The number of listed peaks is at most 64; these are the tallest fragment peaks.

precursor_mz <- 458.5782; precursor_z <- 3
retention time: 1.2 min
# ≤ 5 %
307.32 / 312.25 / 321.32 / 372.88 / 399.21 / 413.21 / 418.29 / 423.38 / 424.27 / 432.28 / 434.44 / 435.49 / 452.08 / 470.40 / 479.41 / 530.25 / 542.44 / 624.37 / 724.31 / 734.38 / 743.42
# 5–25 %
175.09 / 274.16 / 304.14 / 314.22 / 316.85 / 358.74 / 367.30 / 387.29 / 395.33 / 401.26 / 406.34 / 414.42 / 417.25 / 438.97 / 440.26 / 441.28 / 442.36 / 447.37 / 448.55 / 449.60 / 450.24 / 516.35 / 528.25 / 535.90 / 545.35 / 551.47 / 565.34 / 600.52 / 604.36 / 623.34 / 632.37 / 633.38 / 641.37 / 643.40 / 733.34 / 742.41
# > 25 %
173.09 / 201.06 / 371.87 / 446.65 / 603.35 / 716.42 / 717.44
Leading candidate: [Acetyl]-LVADSITSQLER
Reliability: 80%
Ion assignments: 175.09 (y1), 304.14 (y2), 316.85 (y5^2), 367.30 (y6^2), 371.87 (b7^2), 399.21 (y3-18), 406.34 (b8-18^2), 417.25 (y3), 418.29 (y3 13C), 441.28 (b4), 442.36 (b4 13C), 528.25 (b5), 535.90 (b10^2), 545.35 (y4), 623.34 (b6-18), 624.37 (b6-18 13C), 632.37 (y5), 633.38 (y5 13C), 641.37 (b6), 733.34 (y6), 734.38 (y6 13C), 742.41 (b7), 743.42 (b7 13C)

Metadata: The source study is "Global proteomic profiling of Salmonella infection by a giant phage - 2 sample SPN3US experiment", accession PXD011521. Peptides were produced with trypsin as the protease. Instrument for these spectra: LTQ Orbitrap Velos. Fragment tolerance: 0.5 m/z.